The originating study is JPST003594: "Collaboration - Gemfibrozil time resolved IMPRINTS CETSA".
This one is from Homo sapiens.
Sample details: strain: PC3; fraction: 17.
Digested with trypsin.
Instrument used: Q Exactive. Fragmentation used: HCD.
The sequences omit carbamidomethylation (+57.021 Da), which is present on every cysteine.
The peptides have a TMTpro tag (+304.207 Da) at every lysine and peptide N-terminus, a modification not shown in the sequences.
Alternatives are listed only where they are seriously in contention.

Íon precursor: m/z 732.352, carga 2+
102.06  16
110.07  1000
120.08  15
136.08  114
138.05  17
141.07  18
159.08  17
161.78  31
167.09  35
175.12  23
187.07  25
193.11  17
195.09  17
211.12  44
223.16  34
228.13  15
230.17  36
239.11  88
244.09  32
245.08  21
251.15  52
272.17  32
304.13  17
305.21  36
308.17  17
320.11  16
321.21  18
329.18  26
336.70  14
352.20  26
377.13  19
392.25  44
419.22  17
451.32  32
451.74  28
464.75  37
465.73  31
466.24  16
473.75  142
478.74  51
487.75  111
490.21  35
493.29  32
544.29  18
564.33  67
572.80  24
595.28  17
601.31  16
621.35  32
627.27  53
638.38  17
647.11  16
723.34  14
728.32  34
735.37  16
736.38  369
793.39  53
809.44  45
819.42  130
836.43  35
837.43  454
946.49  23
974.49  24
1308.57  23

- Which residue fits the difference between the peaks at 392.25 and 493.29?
  Gap of 101.04 observed, consistent with residue mass 101.05 for threonine (T).

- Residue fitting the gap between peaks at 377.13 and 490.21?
  The residue mass of leucine or isoleucine (L/I) is 113.08, which matches the gap of 113.08.

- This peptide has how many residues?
  The peptide is 12 residues long.

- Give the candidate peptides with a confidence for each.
  #1 STAGDTHLGGED - secure, 99%

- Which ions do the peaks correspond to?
  * 320.11 = y3
* 377.13 = y4
* 490.21 = y5
* 627.27 = y6
* 728.32 = y7
* 392.25 = b1
* 493.29 = b2
* 564.33 = b3
* 621.35 = b4
* 736.38 = b5
* 837.43 = b6
* 974.49 = b7
* 487.75 = b7^2+
* 544.29 = b8^2+
* 572.80 = b9^2+
* 601.31 = b10^2+
* 245.08 = y2-18
* 819.42 = b6-18
* 478.74 = b7-18^2+
* 809.44 = a6
* 946.49 = a7
* 723.34 = precursor-18^2+
* 159.08 = GE-28 internal
* 187.07 = GE internal
* 211.12 = TH-28 internal
* 223.16 = HL-28 internal
* 228.13 = LGG internal
* 239.11 = TH internal
* 244.09 = AGD internal
* 251.15 = HL internal
* 308.17 = HLG internal
* 352.20 = THL internal
* 102.06 = imm E
* 110.07 = imm H
* 305.21 = cleaved tag

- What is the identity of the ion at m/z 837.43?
  m/z: 837.43 | Ion: b6 | Description: the first 6 residues (STAGDT), charge 1+

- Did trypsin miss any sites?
  None were missed.

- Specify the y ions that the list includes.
  y3, y4, y5, y6 and y7.

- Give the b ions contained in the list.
  b1, b2, b3, b4, b5, b6, b7, b8, b9 and b10.